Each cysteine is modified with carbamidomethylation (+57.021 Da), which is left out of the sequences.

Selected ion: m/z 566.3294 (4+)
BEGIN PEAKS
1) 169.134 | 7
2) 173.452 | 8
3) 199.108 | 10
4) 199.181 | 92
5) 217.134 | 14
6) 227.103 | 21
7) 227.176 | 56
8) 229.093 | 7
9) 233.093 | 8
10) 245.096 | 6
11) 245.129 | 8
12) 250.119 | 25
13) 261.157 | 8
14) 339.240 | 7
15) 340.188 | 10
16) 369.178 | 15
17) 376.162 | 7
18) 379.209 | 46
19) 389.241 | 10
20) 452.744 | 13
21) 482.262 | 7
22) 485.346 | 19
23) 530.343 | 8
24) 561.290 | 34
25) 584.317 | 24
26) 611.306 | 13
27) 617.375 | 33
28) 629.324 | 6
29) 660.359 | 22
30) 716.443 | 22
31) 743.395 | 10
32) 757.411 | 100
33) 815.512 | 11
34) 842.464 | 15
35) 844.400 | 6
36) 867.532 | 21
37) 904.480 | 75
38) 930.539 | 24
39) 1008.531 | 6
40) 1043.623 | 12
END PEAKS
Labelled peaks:
485.346: y4
867.532: y8
743.395: b7
842.464: b8
199.108: b4-NH3(2+)
Peptide candidates: {"VEGKTDLVIPELTPDGLPLKK": "60%"}
Probable second peptide in the scan: IIFPVGDLEK, 2+, precursor 565.83. Ions: b2 227.176, y3 389.241, y5 561.290, y6 660.359, y7 757.411, y8 904.480

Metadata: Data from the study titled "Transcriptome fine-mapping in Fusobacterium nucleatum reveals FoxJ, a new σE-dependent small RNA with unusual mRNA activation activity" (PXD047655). Species of origin: Fusobacterium nucleatum subsp. nucleatum ATCC 23726. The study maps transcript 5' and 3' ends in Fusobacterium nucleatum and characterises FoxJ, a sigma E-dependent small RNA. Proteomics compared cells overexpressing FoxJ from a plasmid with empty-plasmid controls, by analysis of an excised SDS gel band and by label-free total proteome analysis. The digesting enzyme was trypsin. How were the spectra acquired? On Orbitrap Fusion, using HCD.